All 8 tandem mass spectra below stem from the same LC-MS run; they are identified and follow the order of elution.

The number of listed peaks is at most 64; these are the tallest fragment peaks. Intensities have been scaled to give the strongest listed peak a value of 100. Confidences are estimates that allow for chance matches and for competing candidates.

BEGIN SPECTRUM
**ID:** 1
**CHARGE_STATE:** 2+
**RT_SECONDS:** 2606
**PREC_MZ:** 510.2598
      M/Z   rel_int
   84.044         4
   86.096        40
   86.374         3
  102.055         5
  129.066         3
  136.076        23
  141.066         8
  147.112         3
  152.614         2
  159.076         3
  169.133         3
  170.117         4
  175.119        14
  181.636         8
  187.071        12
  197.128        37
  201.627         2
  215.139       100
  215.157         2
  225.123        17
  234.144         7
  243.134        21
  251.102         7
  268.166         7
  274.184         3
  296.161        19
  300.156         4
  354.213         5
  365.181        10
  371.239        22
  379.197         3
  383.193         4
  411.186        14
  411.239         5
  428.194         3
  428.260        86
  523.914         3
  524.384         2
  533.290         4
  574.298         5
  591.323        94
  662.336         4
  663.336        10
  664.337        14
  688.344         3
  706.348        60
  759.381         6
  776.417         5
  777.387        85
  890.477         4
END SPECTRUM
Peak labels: a(2) (215.139) | y(5) (591.323) | y(4) (428.260) | y(7) (777.387) | y(6) (706.348) | Imm-L/I (86.096) | int PV (197.128) | Imm-Y (136.076) | y(3) (371.239) | b(2) (243.134) | y(5)++ (296.161) | b(2)-H2O (225.123) | y(1) (175.119) | b(4)-H2O (411.186) | int AD (187.071) | y(7)-H2O (759.381) | y(4)-NH3 (411.239) | a(1) (102.055) | y(3)-NH3 (354.213) | y(5)-NH3 (574.298) | Imm-E-H2O (84.044) | int LAD (300.156) | y(8) (890.477) | int AD-CO (159.076) | y(6)-H2O (688.344) | int PV-CO (169.133) | y(2) (274.184)
Sequence: ELADYGPVR (99%)
PTMs: none | Monoisotopic mass: 1018.5084 Da | Observed mass: 1018.505 Da | Peptide ends: one end was not made by the enzyme

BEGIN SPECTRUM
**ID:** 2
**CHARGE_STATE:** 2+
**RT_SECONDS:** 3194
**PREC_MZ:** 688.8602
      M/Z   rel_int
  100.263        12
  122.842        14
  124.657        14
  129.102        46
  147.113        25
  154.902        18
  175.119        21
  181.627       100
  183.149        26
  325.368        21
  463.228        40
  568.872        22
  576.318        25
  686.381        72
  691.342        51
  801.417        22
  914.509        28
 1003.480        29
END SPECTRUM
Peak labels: y(6) (686.381) | b(6) (691.342) | y(1)-H2O (129.102) | b(4) (463.228) | b(9) (1003.480) | y(8) (914.509) | a(2) (183.149) | b(5) (576.318) | y(1) (147.113) | y(7) (801.417)
Sequence: PLDHIDPSQVQK (90%)
PTMs: none | Monoisotopic mass: 1375.7096 Da | Protein match: ATP synthase subunit delta', mitochondrial (At5g47030, Q96252) | Observed mass: 1375.706 Da | Peptide ends: one end was not made by the enzyme

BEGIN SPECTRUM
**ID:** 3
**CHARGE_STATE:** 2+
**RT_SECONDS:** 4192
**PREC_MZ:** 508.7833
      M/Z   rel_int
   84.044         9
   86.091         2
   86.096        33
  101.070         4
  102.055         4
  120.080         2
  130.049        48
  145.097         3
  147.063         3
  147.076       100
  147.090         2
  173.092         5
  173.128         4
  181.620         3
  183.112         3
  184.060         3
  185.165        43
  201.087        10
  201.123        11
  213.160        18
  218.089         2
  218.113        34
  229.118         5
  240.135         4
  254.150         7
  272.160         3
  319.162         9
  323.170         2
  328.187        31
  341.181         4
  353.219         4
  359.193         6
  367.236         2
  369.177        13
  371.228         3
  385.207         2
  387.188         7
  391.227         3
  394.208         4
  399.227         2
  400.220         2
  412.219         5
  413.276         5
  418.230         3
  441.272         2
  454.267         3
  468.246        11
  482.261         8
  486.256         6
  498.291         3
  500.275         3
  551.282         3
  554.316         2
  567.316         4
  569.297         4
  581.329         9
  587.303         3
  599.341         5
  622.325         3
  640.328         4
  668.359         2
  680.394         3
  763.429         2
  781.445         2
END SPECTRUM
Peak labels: y(1) (147.076) | y(1)-NH3 (130.049) | a(2) (185.165) | y(2) (218.113) | Imm-L/I (86.096) | b(3) (328.187) | b(2) (213.160) | int TV (201.123) | y(2)-NH3 (201.087) | y(3) (319.162) | Imm-Q-NH3 (84.044) | b(6)-H2O (581.329) | int IGT-H2O (254.150) | int DIGT (387.188) | int GTVT (359.193) | b(6) (599.341) | int DI (229.118) | int TA (173.092) | a(4) (413.276) | Imm-Q (101.070) | int TV-CO (173.128) | y(4) (418.230) | int TV-H2O (183.112) | int TA-CO (145.097) | b(7)-H2O (680.394) | b(5) (498.291) | int IGT (272.160) | precursor-NH3++ (500.275) | int IGTV (371.228) | b(4) (441.272) | int VDIG (385.207) | b(8)-H2O (781.445) | y(4)-H2O (400.220)
Sequence: LVDIGTVTAQ (99%)
PTMs: none | Monoisotopic mass: 1015.5550 Da | Observed mass: 1015.552 Da | Peptide ends: one end was not made by the enzyme

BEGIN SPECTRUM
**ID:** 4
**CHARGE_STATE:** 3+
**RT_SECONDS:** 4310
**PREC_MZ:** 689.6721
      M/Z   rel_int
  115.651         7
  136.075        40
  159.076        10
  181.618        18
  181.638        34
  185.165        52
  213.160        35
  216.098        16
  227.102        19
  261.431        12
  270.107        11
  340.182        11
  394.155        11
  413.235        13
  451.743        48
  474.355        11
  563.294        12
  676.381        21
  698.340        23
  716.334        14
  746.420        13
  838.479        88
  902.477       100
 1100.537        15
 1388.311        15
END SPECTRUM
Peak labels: y(7) (902.477) | y(7)-CH4SO (838.479) | a(2) (185.165) | y(7)++ (451.743) | Imm-Y (136.075) | b(2) (213.160) | b(7)-H2O (698.340) | y(5) (676.381) | int PE (227.102) | int SQ (216.098) | y(9)-NH3 (1100.537) | b(7) (716.334) | b(4) (413.235) | y(4) (563.294) | int AS (159.076)
Sequence: LVEASESYASQPEIQLM(+15.99)R (90%)
PTMs: oxidation on M17 | Monoisotopic mass: 2065.9990 Da | Observed mass: 2065.994 Da | Peptide ends: one end was not made by the enzyme

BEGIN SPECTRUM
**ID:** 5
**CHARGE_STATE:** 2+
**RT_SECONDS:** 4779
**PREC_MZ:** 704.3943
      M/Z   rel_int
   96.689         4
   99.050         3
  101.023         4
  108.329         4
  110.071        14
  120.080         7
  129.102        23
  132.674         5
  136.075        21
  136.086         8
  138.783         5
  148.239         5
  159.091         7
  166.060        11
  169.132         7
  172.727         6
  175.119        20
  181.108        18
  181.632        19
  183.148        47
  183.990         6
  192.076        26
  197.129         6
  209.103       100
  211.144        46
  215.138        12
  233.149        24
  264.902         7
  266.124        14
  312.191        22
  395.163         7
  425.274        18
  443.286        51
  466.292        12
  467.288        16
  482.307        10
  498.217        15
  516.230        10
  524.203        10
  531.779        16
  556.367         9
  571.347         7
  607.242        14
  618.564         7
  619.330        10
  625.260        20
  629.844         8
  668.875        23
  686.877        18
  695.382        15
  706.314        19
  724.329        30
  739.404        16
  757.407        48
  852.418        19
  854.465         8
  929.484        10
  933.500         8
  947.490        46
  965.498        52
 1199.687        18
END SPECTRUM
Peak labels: b(2) (209.103) | b(9) (965.498) | y(4) (443.286) | int IP-CO (183.148) | b(9)-H2O (947.490) | int IP (211.144) | b(7) (724.329) | y(2) (233.149) | y(12)++ (668.875) | int PLT (312.191) | b(6) (625.260) | b(7)-H2O (706.314) | b(8) (852.418) | y(11) (1199.687) | y(4)-H2O (425.274) | a(2) (181.108) | b(10)++ (531.779) | precursor-H2O++ (695.382) | b(6)-H2O (607.242) | b(3) (266.124) | Imm-H (110.071) | y(2)-H2O (215.138) | b(5) (524.203) | y(5) (556.367) | b(12)-H2O++ (629.844) | b(4) (395.163)
Sequence: AHGEETVKIPLTL (99%)
PTMs: none | Monoisotopic mass: 1406.7769 Da | Observed mass: 1406.774 Da | Peptide ends: one end was not made by the enzyme

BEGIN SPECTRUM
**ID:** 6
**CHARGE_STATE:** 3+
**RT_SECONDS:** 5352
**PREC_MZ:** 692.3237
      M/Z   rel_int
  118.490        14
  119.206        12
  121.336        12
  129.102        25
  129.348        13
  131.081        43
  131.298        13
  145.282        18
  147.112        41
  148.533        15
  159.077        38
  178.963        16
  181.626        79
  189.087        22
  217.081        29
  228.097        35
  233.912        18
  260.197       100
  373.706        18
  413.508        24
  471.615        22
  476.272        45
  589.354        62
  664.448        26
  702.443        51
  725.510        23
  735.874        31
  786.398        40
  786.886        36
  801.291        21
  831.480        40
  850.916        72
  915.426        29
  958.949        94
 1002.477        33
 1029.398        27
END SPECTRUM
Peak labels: y(2) (260.197) | y(17)++ (958.949) | y(15)++ (850.916) | y(5) (589.354) | y(6) (702.443) | y(4) (476.272) | a(2) (131.081) | y(1) (147.112) | y(14)++ (786.398) | y(7) (831.480) | b(2) (159.077) | b(3)-H2O (228.097) | y(18)++ (1002.477) | y(13)++ (735.874) | y(16)++ (915.426) | int SE (217.081) | b(10) (1029.398) | y(1)-H2O (129.102) | int TS (189.087)
Sequence: ASSEETSSIDTNELITDLK with a sodium ion in place of a proton (+21.982 Da); the site is not settled (90%)
Observed mass: 2073.949 Da

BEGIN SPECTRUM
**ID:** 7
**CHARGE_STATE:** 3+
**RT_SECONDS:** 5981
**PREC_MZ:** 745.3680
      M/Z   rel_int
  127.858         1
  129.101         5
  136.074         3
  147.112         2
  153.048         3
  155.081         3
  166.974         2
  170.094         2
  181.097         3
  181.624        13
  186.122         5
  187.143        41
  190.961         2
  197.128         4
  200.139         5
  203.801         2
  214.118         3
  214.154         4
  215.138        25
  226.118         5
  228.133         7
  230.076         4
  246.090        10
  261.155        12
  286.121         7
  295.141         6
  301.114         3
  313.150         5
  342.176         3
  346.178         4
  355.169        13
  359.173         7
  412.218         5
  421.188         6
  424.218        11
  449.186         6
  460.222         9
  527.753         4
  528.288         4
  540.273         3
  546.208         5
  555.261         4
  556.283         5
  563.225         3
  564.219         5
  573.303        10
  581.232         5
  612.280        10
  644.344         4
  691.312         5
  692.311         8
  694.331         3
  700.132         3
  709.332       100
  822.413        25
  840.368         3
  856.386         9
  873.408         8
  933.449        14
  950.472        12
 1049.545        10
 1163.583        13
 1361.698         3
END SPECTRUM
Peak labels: y(6) (709.332) | a(2) (187.143) | b(2) (215.138) | y(7) (822.413) | y(8)-NH3 (933.449) | y(6)++ (355.169) | y(10) (1163.583) | y(8) (950.472) | y(2) (261.155) | y(3) (424.218) | y(9) (1049.545) | b(5) (573.303) | y(5) (612.280) | int MN (246.090) | b(4) (460.222) | b(8)-NH3 (856.386) | y(6)-NH3 (692.311) | b(8) (873.408) | int NI (228.133) | int PGM (286.121) | int LMN (359.173) | int PGMY (449.186) | int NPT-H2O (295.141) | int NV-CO (186.122) | int NPT (313.150) | b(5)-NH3 (556.283) | int PTNV (412.218) | y(1)-H2O (129.101) | int NI-CO (200.139) | b(3) (346.178) | y(4) (555.261) | int DN (230.076) | b(2)-H2O (197.128) | b(6) (644.344) | int PTNVQ (540.273) | y(12) (1361.698) | int PGMYN (563.225) | int NVQ (342.176) | Imm-Y (136.074) | int NV (214.118) | int PG (155.081) | int ADN (301.114) | y(1) (147.112)
Sequence: TLMNIADNPTNVQLPGMYNK (99%)
PTMs: none | Monoisotopic mass: 2233.0871 Da | Observed mass: 2233.082 Da | Peptide ends: one end was not made by the enzyme

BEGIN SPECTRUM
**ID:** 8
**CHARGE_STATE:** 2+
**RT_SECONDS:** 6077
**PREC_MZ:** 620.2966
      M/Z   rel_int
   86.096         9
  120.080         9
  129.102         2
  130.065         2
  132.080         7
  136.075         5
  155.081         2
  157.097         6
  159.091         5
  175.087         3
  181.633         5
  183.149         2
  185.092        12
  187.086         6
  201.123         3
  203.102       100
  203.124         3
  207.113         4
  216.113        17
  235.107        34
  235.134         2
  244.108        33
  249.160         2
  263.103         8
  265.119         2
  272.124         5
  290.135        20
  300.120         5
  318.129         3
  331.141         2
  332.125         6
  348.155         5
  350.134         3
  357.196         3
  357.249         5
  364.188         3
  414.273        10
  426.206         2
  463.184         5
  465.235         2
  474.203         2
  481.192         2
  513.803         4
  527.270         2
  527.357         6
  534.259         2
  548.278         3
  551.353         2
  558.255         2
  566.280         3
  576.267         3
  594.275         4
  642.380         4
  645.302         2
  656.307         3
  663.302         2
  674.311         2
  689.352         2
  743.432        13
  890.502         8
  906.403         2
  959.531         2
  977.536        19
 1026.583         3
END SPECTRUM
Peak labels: y(2) (203.102) | b(2) (244.108) | y(3) (290.135) | a(2) (216.113) | y(2)-H2O (185.092) | Imm-L/I (86.096) | Imm-W (159.091) | y(3)-H2O (272.124) | Imm-Y (136.075) | int DTT-H2O (300.120) | int LS (201.123) | y(5) (566.280) | b(6)-H2O (656.307) | int YLS (364.188) | b(3) (357.196) | int DTT (318.129) | int TY (265.119) | int TYLS (465.235) | b(6) (674.311) | int DTTY (481.192)
Sequence: GWLDTTYLSPS (99%)
PTMs: none | Monoisotopic mass: 1238.5819 Da | Observed mass: 1238.579 Da | Peptide ends: one end was not made by the enzyme

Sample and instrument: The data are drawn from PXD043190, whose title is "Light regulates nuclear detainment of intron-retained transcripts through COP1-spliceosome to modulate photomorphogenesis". The sample analysed here came from Arabidopsis thaliana. Sample details: genotype: DCS2 overexpression (YFP tag); treatment: immunoprecipitation bait DCS2 (YFP tag). The digestion used trypsin. Mass spectrometer: Orbitrap Fusion. Fragmentation method: HCD.